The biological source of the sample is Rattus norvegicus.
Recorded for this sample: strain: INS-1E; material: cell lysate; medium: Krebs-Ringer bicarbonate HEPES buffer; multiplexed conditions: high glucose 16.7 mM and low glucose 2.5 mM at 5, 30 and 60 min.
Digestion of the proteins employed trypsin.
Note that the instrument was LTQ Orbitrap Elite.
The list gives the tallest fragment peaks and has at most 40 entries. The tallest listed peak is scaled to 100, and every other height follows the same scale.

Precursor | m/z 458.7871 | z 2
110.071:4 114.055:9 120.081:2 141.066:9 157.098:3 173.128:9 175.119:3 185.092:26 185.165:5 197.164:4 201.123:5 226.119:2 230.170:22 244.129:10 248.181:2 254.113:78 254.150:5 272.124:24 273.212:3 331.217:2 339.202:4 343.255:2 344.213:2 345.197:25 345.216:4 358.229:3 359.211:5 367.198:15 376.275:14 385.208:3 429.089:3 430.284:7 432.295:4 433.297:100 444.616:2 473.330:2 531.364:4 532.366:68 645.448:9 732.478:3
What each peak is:
- b1, 114.055
- a2, 157.098
- int SL-CO, 173.128
- b2, 185.092
- int SL, 201.123
- cleaved tag, 230.170
- a3, 244.129
- b3-H2O, 254.113
- b3, 272.124
- y5-NH3++, 358.229
- b4-H2O, 367.198
- y1, 376.275
- b4, 385.208
- y2, 433.297
- y3, 532.366
- y4, 645.448
- y5, 732.478
Likeliest peptide: [Acetyl]-AASLVGK[TMT6plex] - secure, 99%
Molecular formula: C38[13C]4H74N9[15N]O12
Precursor mass error: +0.5 ppm
Intensity explained: 80%
Backbone bonds with an ion: 6 of 6
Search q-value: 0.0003
From protein: Inosine triphosphate pyrophosphatase (Itpa, D3ZW55)
Position in protein: 2-8
Species: Rattus norvegicus